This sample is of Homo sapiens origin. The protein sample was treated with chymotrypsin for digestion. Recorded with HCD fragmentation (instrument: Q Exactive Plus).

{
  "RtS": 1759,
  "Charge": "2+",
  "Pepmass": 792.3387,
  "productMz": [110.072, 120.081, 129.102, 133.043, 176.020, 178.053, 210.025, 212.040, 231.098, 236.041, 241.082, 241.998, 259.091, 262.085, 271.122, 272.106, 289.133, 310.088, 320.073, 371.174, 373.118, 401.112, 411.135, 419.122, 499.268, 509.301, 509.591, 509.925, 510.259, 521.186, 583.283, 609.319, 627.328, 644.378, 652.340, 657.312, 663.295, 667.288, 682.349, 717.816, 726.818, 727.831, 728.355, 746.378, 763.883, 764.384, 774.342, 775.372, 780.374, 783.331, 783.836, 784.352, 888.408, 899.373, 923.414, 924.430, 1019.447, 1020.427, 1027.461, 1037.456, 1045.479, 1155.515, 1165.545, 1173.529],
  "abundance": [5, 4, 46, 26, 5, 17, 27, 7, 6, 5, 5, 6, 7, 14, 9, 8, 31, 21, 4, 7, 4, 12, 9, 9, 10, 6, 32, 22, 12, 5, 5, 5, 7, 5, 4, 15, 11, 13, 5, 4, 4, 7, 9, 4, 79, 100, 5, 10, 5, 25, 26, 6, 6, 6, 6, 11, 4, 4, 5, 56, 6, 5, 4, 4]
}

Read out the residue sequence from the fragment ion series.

With a charge of 2+, the precursor at m/z 792.3387 amounts to 1582.663 Da as a neutral molecule.

From the C-terminus, the y series, with water plus one proton (19.018) as its origin:
y2 310.088: +291.070 = a gap that could be C(+57.02) + M
y3 411.135: +101.047 = T
y5 667.288: +256.153 = a gap that could be K + Q
y6 780.374: +113.086 = L/I
y8 1037.456: +257.082 = a gap that could be C(+57.02) + P, or E + Q
y9 1165.545: +128.089 = K
From the last y ion to the intact peptide (MH+): 418.13 = unidentified residues

b ions: N-terminus first, starting mass one proton (1.007):
b2 259.091: +258.084 = maybe E + E
b3 419.122: +160.031 = C(+57.02)
b? 1045.479: +626.357 = unidentified residues
b? 1173.529: +128.050 = Q
End of the b ladder to MH+ - H2O: 392.13 = unidentified residues

Between the cleavages of b 1045.479 and y 667.288, by the precursor mass: 128.09 = K

These steps get as far as [258.084]C[Carbamidomethyl]K[257.082]LKQT[291.070], leaving the gaps open. L = Leu or Ile.

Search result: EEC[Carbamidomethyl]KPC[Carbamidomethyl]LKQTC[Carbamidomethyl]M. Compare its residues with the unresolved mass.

258.084 Da is EE, whose residues add up to 258.085.
257.082 Da is PC[Carbamidomethyl], whose residues add up to 257.083.
291.070 Da is C[Carbamidomethyl]M, whose residues add up to 291.071.
The peptide's calculated mass is 1582.661 Da.

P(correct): 99%
Peak labels: y8 (1037.46), p-H2O^2 M+1 (783.84), immonium C(cam) (133.04), p-H2O^2 (783.33), y2 (310.09), y5 (667.29), b3-H2O (401.11), y10^2 (663.30), internal KPC[Carbamidomethyl]L (499.27), b3 (419.12), y3 (411.14), b2 (259.09), internal PC[Carbamidomethyl]LKQ (627.33), internal PC[Carbamidomethyl]L (371.17), a2 (231.10), b7-H2O (899.37), b8 (1045.48), y9^2 (583.28), b9-H2O (1155.52), y6 (780.37), y4-H2O (521.19), b2-H2O (241.08), b8-H2O (1027.46), y9 (1165.55), b11^2 (717.82), b9 (1173.53), y8-H2O (1019.45), y8-NH3 (1020.43)